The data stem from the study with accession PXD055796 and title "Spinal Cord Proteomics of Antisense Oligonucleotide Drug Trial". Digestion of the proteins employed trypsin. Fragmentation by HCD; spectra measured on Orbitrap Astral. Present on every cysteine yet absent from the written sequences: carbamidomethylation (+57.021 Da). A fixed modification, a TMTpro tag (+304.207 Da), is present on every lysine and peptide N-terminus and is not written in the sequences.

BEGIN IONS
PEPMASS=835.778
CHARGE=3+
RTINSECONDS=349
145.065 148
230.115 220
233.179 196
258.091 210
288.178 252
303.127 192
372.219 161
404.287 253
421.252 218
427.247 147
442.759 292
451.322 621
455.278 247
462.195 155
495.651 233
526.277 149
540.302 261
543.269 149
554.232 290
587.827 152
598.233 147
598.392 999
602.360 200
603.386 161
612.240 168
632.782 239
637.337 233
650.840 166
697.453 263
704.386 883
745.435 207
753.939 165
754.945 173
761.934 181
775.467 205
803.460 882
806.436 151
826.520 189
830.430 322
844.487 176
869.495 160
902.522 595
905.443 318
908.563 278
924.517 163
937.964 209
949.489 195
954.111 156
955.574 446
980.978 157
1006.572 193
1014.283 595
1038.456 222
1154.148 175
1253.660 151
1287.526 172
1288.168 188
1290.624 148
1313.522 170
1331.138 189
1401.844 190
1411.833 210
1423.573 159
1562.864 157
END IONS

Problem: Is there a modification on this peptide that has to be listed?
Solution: Yes, it has oxidation on M14.

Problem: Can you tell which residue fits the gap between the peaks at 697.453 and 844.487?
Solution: That is a gap of 147.034, so it matches methionine (M) with oxidation (residue mass 147.035).

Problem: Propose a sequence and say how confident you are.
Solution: VNGEVVQSSNTNQM(ox)VFK, confident

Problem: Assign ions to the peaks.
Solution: 303.127 (internal-QSS), 404.287 (b1), 451.322 (y1), 598.392 (y2), 697.453 (y3), 704.386 (b4), 775.467 (a5), 803.460 (b5), 844.487 (y4), 902.522 (b6)

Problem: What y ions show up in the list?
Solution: y1, y2, y3 and y4.

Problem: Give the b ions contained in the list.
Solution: b1, b4, b5 and b6.

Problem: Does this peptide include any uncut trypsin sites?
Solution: None were missed.